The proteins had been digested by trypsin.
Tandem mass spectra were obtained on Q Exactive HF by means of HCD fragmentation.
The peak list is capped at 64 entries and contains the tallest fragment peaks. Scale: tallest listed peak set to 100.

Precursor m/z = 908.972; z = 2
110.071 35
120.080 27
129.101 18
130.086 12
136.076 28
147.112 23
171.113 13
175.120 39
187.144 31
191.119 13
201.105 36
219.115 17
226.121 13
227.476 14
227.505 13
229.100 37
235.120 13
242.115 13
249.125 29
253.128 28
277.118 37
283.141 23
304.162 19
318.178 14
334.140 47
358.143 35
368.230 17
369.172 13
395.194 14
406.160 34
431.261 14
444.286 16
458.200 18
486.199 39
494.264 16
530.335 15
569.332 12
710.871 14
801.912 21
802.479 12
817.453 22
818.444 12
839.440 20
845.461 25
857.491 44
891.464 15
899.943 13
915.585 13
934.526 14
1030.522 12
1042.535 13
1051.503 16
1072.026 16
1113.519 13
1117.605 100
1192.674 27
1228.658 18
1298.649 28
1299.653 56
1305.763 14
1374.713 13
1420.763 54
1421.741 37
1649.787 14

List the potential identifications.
{"TIPMEQPYPMVVLGNK": "99%"}

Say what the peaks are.
ion	m/z
y1	147.11
y3	318.18
y4	431.26
y5	530.34
y8	857.49
y10	1117.61
y12	1374.71
y14^2+	801.91
y1-18	129.10
y1-17	130.09
y11-17	1228.66
a2	187.14
internal PME	358.14
internal PMEQ	486.20
imm. Y	136.08

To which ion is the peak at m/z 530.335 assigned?
The annotation at m/z 530.335 is y5, which stands for the last 5 residues (VLGNK), charge 1+.

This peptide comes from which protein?
Ras-related protein Rab-7b (RAB7B, Q08DE8), residues 110 to 125.

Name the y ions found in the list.
y1, y3, y4, y5, y8, y10, y12 and y14.